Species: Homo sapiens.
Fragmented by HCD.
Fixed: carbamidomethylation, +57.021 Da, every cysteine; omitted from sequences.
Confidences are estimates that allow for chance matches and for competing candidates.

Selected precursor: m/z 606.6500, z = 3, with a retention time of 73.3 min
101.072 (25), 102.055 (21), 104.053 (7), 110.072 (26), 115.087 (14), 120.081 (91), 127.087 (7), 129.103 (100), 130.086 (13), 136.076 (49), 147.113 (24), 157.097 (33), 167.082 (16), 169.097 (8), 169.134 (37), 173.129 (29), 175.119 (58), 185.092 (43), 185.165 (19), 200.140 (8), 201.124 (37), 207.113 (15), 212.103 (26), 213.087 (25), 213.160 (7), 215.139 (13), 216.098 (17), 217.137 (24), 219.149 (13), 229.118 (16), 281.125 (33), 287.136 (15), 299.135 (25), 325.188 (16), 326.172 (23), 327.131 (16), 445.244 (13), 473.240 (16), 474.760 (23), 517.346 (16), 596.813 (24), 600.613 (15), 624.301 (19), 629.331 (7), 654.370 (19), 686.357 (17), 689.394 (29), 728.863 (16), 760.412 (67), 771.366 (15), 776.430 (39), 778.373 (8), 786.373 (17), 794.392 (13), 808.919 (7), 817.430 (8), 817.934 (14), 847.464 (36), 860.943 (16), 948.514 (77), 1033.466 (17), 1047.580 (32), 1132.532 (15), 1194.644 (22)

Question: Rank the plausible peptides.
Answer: PSNPDLFVTASGDKTIR
Estimated confidence: confident

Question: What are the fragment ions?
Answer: {"120.081": "imm F", "157.097": "a(2)", "167.082": "b(2)-H2O", "173.129": "internal VT-CO", "175.119": "y(1)", "185.092": "b(2)", "201.124": "internal VT", "212.103": "internal NP", "213.087": "internal PD", "215.139": "internal TI", "216.098": "internal ASG", "229.118": "internal DL", "281.125": "b(3)-H2O", "299.135": "b(3)", "326.172": "internal PDL", "327.131": "internal NPD", "473.240": "internal PDLF", "474.760": "y(9)(2+)", "517.346": "y(4)", "624.301": "b(6)", "654.370": "y(12)(2+)", "689.394": "y(6)", "760.412": "y(14)(2+)", "771.366": "b(7)", "776.430": "y(7)", "808.919": "y(15)-NH3(2+)", "817.430": "y(15)(2+)", "817.934": "y(15)(2+) isotope", "847.464": "y(8)", "860.943": "y(16)(2+)", "948.514": "y(9)", "1047.580": "y(10)", "1194.644": "y(11)"}

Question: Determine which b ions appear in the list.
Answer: b2, b3, b6 and b7.